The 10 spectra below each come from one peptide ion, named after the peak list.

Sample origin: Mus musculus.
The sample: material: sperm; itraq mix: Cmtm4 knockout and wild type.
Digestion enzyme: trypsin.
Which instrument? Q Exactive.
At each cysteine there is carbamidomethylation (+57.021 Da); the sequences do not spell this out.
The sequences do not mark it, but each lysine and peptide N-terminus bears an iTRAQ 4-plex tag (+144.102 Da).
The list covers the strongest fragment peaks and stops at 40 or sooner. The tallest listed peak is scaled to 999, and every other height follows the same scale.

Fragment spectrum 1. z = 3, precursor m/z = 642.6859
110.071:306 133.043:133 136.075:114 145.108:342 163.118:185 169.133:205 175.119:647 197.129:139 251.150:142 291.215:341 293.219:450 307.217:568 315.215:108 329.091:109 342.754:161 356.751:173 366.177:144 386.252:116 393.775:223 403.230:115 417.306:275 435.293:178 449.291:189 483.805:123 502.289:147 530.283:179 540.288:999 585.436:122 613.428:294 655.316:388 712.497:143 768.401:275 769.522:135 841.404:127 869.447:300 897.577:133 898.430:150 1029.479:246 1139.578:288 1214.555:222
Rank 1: KPVVGQCTIDHLDR
Estimated confidence: 99%
Modifications: only the fixed ones
Peak annotations: 175.119 is y(1) +R, 403.230 is y(3) +LD, 540.288 is y(4) +H, 655.316 is y(5) +D, 768.401 is y(6) +I, 869.447 is y(7) +T, 1029.479 is y(8) +C, 1214.555 is y(10) +GQ, 417.306 is b(1) +K, 613.428 is b(3) +PV, 307.217 is b(3)^2+, 712.497 is b(4) +V, 356.751 is b(4)^2+, 769.522 is b(5) +G, 897.577 is b(6) +Q, 449.291 is b(6)^2+, 585.436 is a(3), 169.133 is internal-PV-CO, 197.129 is internal-PV, 251.150 is internal-HL, 366.177 is internal-IDH, 110.071 is immonium H, 133.043 is immonium C(cam), 145.108 is tag ion

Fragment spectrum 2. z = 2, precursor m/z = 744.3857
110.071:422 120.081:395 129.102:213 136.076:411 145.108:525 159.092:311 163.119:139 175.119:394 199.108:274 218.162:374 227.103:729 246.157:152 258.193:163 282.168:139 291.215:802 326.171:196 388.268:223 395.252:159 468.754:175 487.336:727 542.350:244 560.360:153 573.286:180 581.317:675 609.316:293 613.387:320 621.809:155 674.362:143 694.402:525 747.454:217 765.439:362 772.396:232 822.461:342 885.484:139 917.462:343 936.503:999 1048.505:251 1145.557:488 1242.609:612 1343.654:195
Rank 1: TPPMGWLAWER
Estimated confidence: 99%
Modifications: only the fixed ones
Peak annotations: 175.119 is y(1) +R, 674.362 is y(5), 917.462 is y(7) +GW, 1048.505 is y(8) +M, 1145.557 is y(9) +P, 573.286 is y(9)^2+, 1242.609 is y(10) +P, 621.809 is y(10)^2+, 246.157 is b(1) +T, 218.162 is a(1), 159.092 is immonium W, 145.108 is tag ion

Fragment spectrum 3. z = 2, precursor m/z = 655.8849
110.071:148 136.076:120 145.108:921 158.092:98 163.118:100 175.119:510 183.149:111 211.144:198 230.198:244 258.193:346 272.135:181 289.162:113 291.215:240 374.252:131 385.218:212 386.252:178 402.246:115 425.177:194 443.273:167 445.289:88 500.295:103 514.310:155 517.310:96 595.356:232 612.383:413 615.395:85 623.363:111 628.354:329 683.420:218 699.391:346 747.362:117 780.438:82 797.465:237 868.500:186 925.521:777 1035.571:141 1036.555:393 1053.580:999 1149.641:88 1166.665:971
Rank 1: IQGANAPLINR
Estimated confidence: 99%
Modifications: only the fixed ones
Peak annotations: 175.119 is y(1) +R, 289.162 is y(2) +N, 402.246 is y(3) +I, 612.383 is y(5) +PL, 683.420 is y(6) +A, 797.465 is y(7) +N, 868.500 is y(8) +A, 925.521 is y(9) +G, 1053.580 is y(10) +Q, 258.193 is b(1) +I, 386.252 is b(2) +Q, 443.273 is b(3) +G, 514.310 is b(4) +A, 628.354 is b(5) +N, 699.391 is b(6) +A, 158.092 is y(1)-NH3, 272.135 is y(2)-NH3, 385.218 is y(3)-NH3, 595.356 is y(5)-NH3, 780.438 is y(7)-NH3, 1036.555 is y(10)-NH3, 230.198 is a(1), 183.149 is internal-PL-CO, 211.144 is internal-PL, 145.108 is tag ion

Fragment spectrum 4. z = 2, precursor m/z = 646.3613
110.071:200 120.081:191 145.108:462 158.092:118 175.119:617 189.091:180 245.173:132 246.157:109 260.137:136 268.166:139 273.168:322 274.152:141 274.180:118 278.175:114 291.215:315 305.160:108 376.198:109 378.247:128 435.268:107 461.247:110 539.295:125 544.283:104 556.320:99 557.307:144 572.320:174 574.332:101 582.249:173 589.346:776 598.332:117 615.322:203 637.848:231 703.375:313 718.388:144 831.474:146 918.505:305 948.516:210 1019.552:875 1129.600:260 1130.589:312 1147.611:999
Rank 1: QTSLEPVAFR
Estimated confidence: 99%
Modifications: only the fixed ones
Peak annotations: 175.119 is y(1) +R, 589.346 is y(5), 718.388 is y(6) +E, 831.474 is y(7) +L, 918.505 is y(8) +S, 1019.552 is y(9) +T, 273.168 is b(1) +Q, 461.247 is b(3) +TS, 574.332 is b(4) +L, 703.375 is b(5) +E, 158.092 is y(1)-NH3, 305.160 is y(2)-NH3, 376.198 is y(3)-NH3, 572.320 is y(5)-NH3, 556.320 is b(4)-H2O, 557.307 is b(4)-NH3, 245.173 is a(1), 637.848 is precursor-NH3^2+, 268.166 is internal-PVA, 120.081 is immonium F, 145.108 is tag ion

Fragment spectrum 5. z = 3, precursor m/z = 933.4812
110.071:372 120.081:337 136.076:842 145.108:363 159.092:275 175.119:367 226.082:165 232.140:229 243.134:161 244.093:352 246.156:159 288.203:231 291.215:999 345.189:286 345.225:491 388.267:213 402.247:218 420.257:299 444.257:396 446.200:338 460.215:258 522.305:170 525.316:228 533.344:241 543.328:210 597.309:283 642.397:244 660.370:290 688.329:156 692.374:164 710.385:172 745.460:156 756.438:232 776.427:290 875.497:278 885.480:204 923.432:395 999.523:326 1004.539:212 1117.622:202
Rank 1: SIPTVNENLENYYLEVNELEK
Estimated confidence: 99%
Modifications: only the fixed ones
Peak annotations: 291.215 is y(1) +K, 420.257 is y(2) +E, 533.344 is y(3) +L, 776.427 is y(5) +NE, 875.497 is y(6) +V, 1004.539 is y(7) +E, 1117.622 is y(8) +L, 232.140 is b(1) +S, 345.225 is b(2) +I, 543.328 is b(4) +PT, 642.397 is b(5) +V, 756.438 is b(6) +N, 885.480 is b(7) +E, 999.523 is b(8) +N, 402.247 is y(2)-H2O, 525.316 is b(4)-H2O, 226.082 is internal-NE-H2O, 243.134 is internal-LE, 244.093 is internal-NE, 136.076 is immonium Y, 145.108 is tag ion

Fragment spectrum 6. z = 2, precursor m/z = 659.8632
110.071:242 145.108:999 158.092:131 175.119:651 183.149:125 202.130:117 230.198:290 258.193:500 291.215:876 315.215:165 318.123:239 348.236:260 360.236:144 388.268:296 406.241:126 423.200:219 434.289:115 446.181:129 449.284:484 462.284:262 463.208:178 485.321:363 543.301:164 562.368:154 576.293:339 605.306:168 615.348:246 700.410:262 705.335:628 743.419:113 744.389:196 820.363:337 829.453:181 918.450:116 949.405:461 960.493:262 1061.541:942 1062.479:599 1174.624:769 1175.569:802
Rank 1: ITMENQGILR
Estimated confidence: 99%
Modifications: only the fixed ones
Peak annotations: 175.119 is y(1) +R, 700.410 is y(6), 829.453 is y(7) +E, 960.493 is y(8) +M, 1061.541 is y(9) +T, 258.193 is b(1) +I, 918.450 is b(7), 158.092 is y(1)-NH3, 230.198 is a(1), 462.284 is a(3), 145.108 is tag ion

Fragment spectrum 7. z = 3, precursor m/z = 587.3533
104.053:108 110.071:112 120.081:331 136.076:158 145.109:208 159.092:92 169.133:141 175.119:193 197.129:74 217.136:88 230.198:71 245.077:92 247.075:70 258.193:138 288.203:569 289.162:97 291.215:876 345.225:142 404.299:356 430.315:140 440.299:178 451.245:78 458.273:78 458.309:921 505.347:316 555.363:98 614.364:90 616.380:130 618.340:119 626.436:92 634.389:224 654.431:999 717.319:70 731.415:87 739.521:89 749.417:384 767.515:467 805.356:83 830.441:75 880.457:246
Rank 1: ISLPVILMDETLK
Estimated confidence: 99%
Modifications: only the fixed ones
Peak annotations: 291.215 is y(1) +K, 404.299 is y(2) +L, 505.347 is y(3) +T, 634.389 is y(4) +E, 749.417 is y(5) +D, 880.457 is y(6) +M, 258.193 is b(1) +I, 345.225 is b(2) +S, 458.309 is b(3) +L, 555.363 is b(4) +P, 654.431 is b(5) +V, 767.515 is b(6) +I, 616.380 is y(4)-H2O, 440.299 is b(3)-H2O, 230.198 is a(1), 430.315 is a(3), 626.436 is a(5), 739.521 is a(6), 169.133 is internal-PV-CO, 197.129 is internal-PV, 245.077 is internal-DE, 247.075 is internal-MD, 104.053 is immonium M, 145.109 is tag ion

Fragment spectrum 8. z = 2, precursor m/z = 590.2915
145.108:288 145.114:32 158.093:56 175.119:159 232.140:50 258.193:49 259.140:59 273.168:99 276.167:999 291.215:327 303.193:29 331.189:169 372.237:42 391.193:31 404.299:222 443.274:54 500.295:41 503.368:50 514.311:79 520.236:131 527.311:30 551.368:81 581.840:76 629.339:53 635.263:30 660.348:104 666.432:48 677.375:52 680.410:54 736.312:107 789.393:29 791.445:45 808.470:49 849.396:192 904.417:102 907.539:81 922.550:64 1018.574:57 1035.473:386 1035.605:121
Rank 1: WLTDEDTR
Estimated confidence: 99%
Modifications: only the fixed ones
Peak annotations: 175.119 is y(1) +R, 276.167 is y(2) +T, 391.193 is y(3) +D, 520.236 is y(4) +E, 635.263 is y(5) +D, 736.312 is y(6) +T, 849.396 is y(7) +L, 331.189 is b(1) +W, 660.348 is b(4) +LTD, 789.393 is b(5) +E, 904.417 is b(6) +D, 158.093 is y(1)-NH3, 259.140 is y(2)-NH3, 527.311 is b(3)-H2O, 303.193 is a(1), 145.108 is tag ion

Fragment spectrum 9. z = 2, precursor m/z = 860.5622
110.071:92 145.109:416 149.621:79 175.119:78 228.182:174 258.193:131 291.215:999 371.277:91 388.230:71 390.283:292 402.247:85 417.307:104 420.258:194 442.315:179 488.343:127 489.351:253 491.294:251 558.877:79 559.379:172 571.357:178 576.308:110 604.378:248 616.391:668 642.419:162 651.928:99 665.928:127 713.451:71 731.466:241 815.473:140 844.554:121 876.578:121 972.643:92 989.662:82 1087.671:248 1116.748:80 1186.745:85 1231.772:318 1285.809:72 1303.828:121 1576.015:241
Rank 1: KAATALKDVVK
Estimated confidence: 99%
Modifications: only the fixed ones
Peak annotations: 291.215 is y(1) +K, 390.283 is y(2) +V, 489.351 is y(3) +V, 604.378 is y(4) +D, 876.578 is y(5) +K, 989.662 is y(6) +L, 1303.828 is y(10), 417.307 is b(1) +K, 488.343 is b(2) +A, 559.379 is b(3) +A, 731.466 is b(5) +TA, 844.554 is b(6) +L, 1116.748 is b(7) +K, 558.877 is b(7)^2+, 1231.772 is b(8) +D, 616.391 is b(8)^2+, 665.928 is b(9)^2+ +V, 972.643 is y(6)-NH3, 1285.809 is y(10)-H2O, 642.419 is b(4)-H2O, 713.451 is b(5)-H2O, 388.230 is internal-KD, 145.109 is tag ion

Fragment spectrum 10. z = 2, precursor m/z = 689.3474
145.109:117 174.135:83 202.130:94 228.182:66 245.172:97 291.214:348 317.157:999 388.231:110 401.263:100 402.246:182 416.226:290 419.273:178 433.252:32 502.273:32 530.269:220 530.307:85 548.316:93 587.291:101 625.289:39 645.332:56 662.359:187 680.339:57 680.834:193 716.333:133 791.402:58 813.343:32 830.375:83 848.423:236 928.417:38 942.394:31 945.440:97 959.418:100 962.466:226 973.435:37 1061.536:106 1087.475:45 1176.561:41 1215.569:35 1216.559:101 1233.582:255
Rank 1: GDVNGENEQK
Estimated confidence: 99%
Modifications: only the fixed ones
Peak annotations: 291.214 is y(1) +K, 419.273 is y(2) +Q, 548.316 is y(3) +E, 662.359 is y(4) +N, 791.402 is y(5) +E, 848.423 is y(6) +G, 962.466 is y(7) +N, 1061.536 is y(8) +V, 1176.561 is y(9) +D, 202.130 is b(1) +G, 317.157 is b(2) +D, 416.226 is b(3) +V, 530.269 is b(4) +N, 587.291 is b(5) +G, 716.333 is b(6) +E, 830.375 is b(7) +N, 959.418 is b(8) +E, 1087.475 is b(9) +Q, 401.263 is y(2)-H2O, 402.246 is y(2)-NH3, 530.307 is y(3)-H2O, 645.332 is y(4)-NH3, 945.440 is y(7)-NH3, 813.343 is b(7)-NH3, 942.394 is b(8)-NH3, 174.135 is a(1), 388.231 is a(3), 502.273 is a(4), 680.339 is precursor-H2O^2+, 680.834 is precursor-NH3^2+, 145.109 is tag ion